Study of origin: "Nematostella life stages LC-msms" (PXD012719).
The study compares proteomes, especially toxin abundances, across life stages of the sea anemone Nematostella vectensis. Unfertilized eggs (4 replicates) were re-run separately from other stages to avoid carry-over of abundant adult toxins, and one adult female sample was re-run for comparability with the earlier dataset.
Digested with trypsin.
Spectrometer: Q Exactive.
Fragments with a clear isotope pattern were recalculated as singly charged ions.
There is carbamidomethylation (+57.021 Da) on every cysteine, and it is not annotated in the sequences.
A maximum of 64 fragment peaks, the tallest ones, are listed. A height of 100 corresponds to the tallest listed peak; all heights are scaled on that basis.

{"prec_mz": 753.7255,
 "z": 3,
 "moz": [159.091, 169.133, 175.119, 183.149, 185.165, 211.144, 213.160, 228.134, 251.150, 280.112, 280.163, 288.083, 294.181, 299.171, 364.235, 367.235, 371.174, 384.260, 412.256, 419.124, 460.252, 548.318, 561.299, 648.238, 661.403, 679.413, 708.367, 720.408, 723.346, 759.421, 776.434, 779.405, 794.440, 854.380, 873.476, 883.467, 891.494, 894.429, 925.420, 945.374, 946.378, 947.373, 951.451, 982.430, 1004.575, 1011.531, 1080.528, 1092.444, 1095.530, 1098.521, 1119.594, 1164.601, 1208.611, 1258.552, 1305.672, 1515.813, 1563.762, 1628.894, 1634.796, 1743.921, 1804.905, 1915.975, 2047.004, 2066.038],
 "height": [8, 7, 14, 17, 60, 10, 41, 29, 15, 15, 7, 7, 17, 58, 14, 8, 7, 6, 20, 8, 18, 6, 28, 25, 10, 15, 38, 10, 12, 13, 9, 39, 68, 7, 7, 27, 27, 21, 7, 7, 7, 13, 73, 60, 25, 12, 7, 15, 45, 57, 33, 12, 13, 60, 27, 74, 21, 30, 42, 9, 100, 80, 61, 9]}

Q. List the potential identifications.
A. VLMGDDLPIWHVYGQQIFK (99%)

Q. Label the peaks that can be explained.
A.
159.091 → imm(W)
185.165 → a2
213.160 → b2
288.083 → int. GDD
294.181 → y2
419.124 → int. MGDD
720.408 → y6
883.467 → y7
1119.594 → y9
1305.672 → y10
1515.813 → y12
1628.894 → y13
1743.921 → y14
1915.975 → y16
2047.004 → y17